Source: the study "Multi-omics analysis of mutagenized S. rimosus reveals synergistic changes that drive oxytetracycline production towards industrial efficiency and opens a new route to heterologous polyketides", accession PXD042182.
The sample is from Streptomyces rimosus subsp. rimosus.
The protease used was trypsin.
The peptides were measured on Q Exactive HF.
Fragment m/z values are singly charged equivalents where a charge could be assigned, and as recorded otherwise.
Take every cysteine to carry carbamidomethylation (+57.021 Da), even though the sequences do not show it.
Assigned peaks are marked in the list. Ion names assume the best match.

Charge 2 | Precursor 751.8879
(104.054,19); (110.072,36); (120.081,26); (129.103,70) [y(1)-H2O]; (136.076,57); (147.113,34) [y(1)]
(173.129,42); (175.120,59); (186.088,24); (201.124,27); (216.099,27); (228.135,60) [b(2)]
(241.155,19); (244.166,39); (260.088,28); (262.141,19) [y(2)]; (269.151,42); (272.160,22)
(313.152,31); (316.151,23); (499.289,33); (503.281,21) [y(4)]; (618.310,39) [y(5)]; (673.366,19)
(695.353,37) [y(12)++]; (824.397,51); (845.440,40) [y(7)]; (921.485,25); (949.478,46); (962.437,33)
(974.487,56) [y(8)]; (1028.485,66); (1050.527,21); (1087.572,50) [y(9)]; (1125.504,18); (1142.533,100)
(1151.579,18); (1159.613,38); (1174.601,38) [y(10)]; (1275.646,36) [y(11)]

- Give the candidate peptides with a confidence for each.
  #1 INTSLENIDQLDK - high, 99%

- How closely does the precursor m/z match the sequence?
  The error is -0.8 ppm relative to the theoretical m/z of 751.8885.